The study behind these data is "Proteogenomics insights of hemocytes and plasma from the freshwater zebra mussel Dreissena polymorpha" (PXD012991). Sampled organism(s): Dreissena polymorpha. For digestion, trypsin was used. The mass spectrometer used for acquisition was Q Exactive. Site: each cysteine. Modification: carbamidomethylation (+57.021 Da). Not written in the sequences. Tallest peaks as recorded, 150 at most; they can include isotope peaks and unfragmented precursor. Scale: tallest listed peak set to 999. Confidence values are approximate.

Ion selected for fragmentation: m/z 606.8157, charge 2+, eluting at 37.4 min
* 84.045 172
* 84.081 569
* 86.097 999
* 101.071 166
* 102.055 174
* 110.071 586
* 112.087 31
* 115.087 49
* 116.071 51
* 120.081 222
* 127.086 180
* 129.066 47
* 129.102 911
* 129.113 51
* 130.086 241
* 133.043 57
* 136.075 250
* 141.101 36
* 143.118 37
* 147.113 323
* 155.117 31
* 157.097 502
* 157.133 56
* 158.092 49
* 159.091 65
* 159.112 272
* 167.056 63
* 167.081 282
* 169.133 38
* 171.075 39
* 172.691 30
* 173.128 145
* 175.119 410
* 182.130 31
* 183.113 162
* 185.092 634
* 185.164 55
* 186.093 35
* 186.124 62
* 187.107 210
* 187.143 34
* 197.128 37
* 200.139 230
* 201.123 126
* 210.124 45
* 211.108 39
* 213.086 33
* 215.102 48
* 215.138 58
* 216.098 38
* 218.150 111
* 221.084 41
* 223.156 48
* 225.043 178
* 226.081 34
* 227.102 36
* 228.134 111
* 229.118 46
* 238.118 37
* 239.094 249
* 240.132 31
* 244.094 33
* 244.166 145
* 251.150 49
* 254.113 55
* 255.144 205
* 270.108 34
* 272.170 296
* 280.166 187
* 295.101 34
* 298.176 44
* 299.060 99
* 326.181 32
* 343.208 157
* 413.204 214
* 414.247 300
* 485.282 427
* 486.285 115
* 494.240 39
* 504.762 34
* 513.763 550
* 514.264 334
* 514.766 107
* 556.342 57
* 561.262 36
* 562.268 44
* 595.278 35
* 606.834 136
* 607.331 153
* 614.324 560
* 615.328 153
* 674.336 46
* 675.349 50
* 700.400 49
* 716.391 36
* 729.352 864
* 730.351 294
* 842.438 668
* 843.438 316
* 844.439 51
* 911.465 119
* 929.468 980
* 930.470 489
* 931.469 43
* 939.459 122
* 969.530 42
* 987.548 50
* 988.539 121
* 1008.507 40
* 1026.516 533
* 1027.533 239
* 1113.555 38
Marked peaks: 84.05 is immonium E-H2O, 86.10 is immonium L/I, 102.06 is immonium E, 112.09 is immonium R-NH3, 129.11 is immonium R, 157.10 is internal SP-CO, 158.09 is y(1)-NH3, 159.11 is a(2), 167.08 is internal SP-H2O, 173.13 is internal SL-CO, 175.12 is y(1), 183.11 is internal SL-H2O, 185.09 is internal SP, 186.09 is internal SP 13C, 187.11 is b(2), 201.12 is internal SL, 229.12 is internal LD, 240.13 is internal AAP, 255.14 is y(2)-NH3, 272.17 is y(2), 280.17 is internal PSL-H2O, 298.18 is internal PSL, 326.18 is y(3)-NH3, 343.21 is y(3), 413.20 is y(8)-NH3++, 414.25 is y(4), 485.28 is y(5), 486.29 is y(5) 13C, 504.76 is y(10)-H2O++, 513.76 is y(10)++, 514.26 is y(10)++ 13C, 514.77 is y(10)++ 13C2, 614.32 is y(6), 615.33 is y(6) 13C, 729.35 is y(7), 730.35 is y(7) 13C, 842.44 is y(8), 843.44 is y(8) 13C, 844.44 is y(8) 13C2, 911.47 is y(9)-H2O, 929.47 is y(9), 930.47 is y(9) 13C, 931.47 is y(9) 13C2, 1008.51 is y(10)-H2O, 1026.52 is y(10), 1113.56 is y(11)
Hits:
#1 VSPSLDEAAAPR (prob. 99%)
Modified residues: none
Formula: C51H85N15O19
Matched intensity: 63%
Cleavages seen: 11 of 11
Protein: Uncharacterized protein (DPMN_065974, A0A9D3YWF6)
Residues: 420-431